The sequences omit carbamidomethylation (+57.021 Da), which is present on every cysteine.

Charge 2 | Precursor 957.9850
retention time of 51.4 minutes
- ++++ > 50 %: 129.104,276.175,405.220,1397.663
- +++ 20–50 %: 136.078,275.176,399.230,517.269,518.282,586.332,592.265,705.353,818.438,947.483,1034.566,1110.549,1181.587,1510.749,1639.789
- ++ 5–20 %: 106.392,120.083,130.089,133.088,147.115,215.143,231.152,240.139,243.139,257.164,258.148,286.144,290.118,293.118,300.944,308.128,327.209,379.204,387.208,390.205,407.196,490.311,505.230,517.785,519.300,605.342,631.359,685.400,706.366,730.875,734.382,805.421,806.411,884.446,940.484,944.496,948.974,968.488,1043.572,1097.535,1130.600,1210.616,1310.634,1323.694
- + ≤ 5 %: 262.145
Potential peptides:
#1 FKEISEAYEILSDDQK | 0.99
Mods: none; Elemental formula: C85H131N19O31; Calculated monoisotopic mass: 1913.9258 Da; Error: +15.5 ppm; Cleavages seen: 15 of 15; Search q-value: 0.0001; From protein: Chaperone protein DnaJ (dnaJ, A0A1D2LEQ7); Position in protein: 46-61; Observed mass: 1913.955 Da
Labelled peaks:
y1+ 147.115
y2+ 275.176
y3+ 390.205
y4+ 505.230
y5+ 592.265
y6+ 705.353
y7+ 818.438
y8+ 947.483
y9+ 1110.549
y10+ 1181.587
y11+ 1310.634
y12+ 1397.663
y13+ 1510.749
y14+ 1639.789
y15++ 884.446
b2+ 276.175
b3+ 405.220
b5+ 605.342
b6+ 734.382
b7+ 805.421
b8+ 968.488
b9+ 1097.535
b10+ 1210.616
b11+ 1323.694
y1-H2O+ 129.104
y1-NH3+ 130.089
y2-H2O+ 257.164
y2-NH3+ 258.148
b3-H2O+ 387.208
precursor-H2O++ 948.974
int(EI-CO) 215.143
int(EI) 243.139
int(YE) 293.118
imm. F 120.083
imm. Y 136.078

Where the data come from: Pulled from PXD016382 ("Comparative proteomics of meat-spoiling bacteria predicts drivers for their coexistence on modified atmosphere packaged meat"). Recorded for this sample: material: bacterial cells; medium: meat simulation medium; time: exponential growth phase. Digestion of the proteins employed trypsin. MS2 spectra: HCD, acquired on Q Exactive HF-X.